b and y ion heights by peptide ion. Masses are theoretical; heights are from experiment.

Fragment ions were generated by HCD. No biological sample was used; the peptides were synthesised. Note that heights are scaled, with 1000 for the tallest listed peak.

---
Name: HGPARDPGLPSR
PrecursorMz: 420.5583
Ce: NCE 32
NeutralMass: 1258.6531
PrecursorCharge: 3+
mass: [175.119,180.106,195.088,260.143,262.151,313.685,317.656,359.204,363.178,394.694,449.249,451.236,472.288,484.767,529.309,533.294,561.804,626.362,741.389,788.380,901.464]
RelativeIntensity: [120,30,320,20,10,20,300,170,10,30,10,60,30,20,50,550,1000,700,20,20,20]
ion: ["y1","y3^2","b2","b5^2","y2","y6^2","b6^2","y3","b4","b8^2","y8^2","b9^2","y4","y9^2","y5","y10^2","y11^2","y6","y7","b8","b9"]

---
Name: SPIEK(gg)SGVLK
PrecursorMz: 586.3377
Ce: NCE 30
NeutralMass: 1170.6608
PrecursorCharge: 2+
mass: [147.113,185.092,260.197,298.176,359.265,416.287,427.219,494.295,503.319,542.822,669.357,745.457,756.389,813.410,874.499,912.479,987.583,1025.563]
RelativeIntensity: [700,480,530,280,40,140,200,290,430,1000,120,610,70,40,950,330,640,370]
ion: ["y1","b2","y2","b3","y3","y4","b4","y8^2","y5","y9^2","b5","y6","b6","b7","y7","b8","y8","b9"]

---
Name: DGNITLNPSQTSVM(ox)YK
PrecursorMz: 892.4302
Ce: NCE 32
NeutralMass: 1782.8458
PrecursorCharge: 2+
mass: [147.113,173.056,287.099,310.176,400.183,457.212,501.230,528.755,556.280,585.777,614.314,643.312,728.357,744.360,872.418,959.450,1056.503,1170.546,1283.630,1384.678]
RelativeIntensity: [60,120,770,80,160,280,200,50,180,10,70,150,60,170,70,90,1000,390,160,220]
ion: ["y1","b2","b3","y2","b4","y3","b5","y9^2","y4","y10^2","b6","y5","b7","y6","y7","y8","y9","y10","y11","y12"]

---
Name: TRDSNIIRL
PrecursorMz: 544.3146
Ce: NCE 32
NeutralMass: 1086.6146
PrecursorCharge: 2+
mass: [373.183,478.767,574.258,687.342,715.446,800.426,830.473]
RelativeIntensity: [250,750,500,750,500,500,1000]
ion: ["b3","b8^2","b5","b6","y6","b7","y7"]

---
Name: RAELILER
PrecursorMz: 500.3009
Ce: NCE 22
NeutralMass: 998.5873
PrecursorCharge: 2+
mass: [175.119,228.146,304.162,348.724,357.188,413.245,417.246,583.356,643.414,696.440,772.456,825.483,843.493]
RelativeIntensity: [1000,30,20,20,140,30,20,130,120,120,30,540,140]
ion: ["y1","b2","y2","b6^2","b3","b7^2","y3","b5","y5","b6","y6","b7","y7"]

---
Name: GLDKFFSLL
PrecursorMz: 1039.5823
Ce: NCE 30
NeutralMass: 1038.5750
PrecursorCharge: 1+
mass: [171.113,286.140,414.235,561.303,708.372,754.450,795.404,908.488]
RelativeIntensity: [60,120,340,1000,690,90,330,320]
ion: ["b2","b3","b4","b5","b6","y6","b7","b8"]

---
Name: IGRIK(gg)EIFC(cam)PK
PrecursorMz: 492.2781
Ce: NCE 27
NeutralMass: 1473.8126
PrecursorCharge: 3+
mass: [147.113,171.113,244.166,327.214,332.678,341.722,404.196,406.243,440.298,462.785,518.268,536.319,551.265,574.810,616.334,652.861,664.349,681.372,793.391,811.478]
RelativeIntensity: [20,10,130,30,20,90,60,110,30,60,30,10,230,10,20,150,130,1000,120,50]
ion: ["y1","b2","y2","b3","y5^2","b5^2","y3","b6^2","b4","b7^2","y7^2","b8^2","y4","y8^2","b9^2","y9^2","y5","y10^2","y6","b6"]

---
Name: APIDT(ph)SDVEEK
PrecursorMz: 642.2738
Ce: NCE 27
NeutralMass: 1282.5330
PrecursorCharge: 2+
mass: [147.113,169.097,276.155,282.181,397.208,405.198,504.266,606.755,619.293,706.325,780.281,887.339,1002.366,1008.392,1115.450]
RelativeIntensity: [130,260,160,90,140,90,100,1000,70,190,50,50,360,60,260]
ion: ["y1","b2","y2","b3","b4","y3","y4","y10^2","y5","y6","b7","y7","y8","b9","y9"]

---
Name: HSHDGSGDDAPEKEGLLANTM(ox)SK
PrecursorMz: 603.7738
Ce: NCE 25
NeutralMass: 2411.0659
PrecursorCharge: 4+
mass: [239.096,311.122,334.158,362.157,390.700,397.147,454.660,477.184,478.582,482.228,488.199,490.179,544.901,582.596,596.271,597.953,606.275,667.308,668.842,717.369,752.887,760.306,780.392,793.286,810.401,816.848,867.914,873.390,896.425,908.313,950.498,979.350]
RelativeIntensity: [71,71,36,36,143,214,607,36,214,71,71,714,143,107,357,71,143,500,36,1000,214,107,214,36,179,500,71,107,71,36,71,179]
ion: ["b4^2","b6^2","y6^2","b3","y7^2","b8^2","b9^2","b4","y13^3","y4","b14^3","b10^2","b16^3","b17^3","y5","y17^3","b18^3","y6","y12^2","y13^2","y14^2","b15^2","y7","b8","y15^2","b16^2","y16^2","b17^2","y17^2","b9","y9","b10"]

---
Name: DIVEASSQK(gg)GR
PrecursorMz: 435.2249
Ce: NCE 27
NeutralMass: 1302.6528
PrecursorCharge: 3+
mass: [175.119,229.118,232.140,301.672,328.187,345.188,388.704,424.223,457.229,474.278,488.744,528.266,538.278,602.337,689.369,776.401,847.438,976.481]
RelativeIntensity: [40,1000,230,20,50,120,150,290,30,270,150,20,340,190,300,480,740,110]
ion: ["y1","b2","y2","y4^2","b3","y5^2","y6^2","y7^2","b4","y3","y8^2","b5","y9^2","y4","y5","y6","y7","y8"]

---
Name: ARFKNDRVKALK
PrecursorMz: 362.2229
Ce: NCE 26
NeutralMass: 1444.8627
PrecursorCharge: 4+
mass: [147.113,228.146,238.838,252.158,260.197,296.831,309.180,331.234,366.693,372.553,375.214,396.232,415.266,433.926,444.744,458.949,472.288,503.309,558.325,593.844,732.379]
RelativeIntensity: [412,471,59,59,177,59,118,177,59,177,294,294,353,471,177,59,1000,294,529,588,118]
ion: ["y1","b2","y6^3","b4^2","y2","b7^3","b5^2","y3","b6^2","b9^3","b3","b10^3","y7^2","b11^3","b7^2","y11^3","y8^2","b4","b9^2","b10^2","b6"]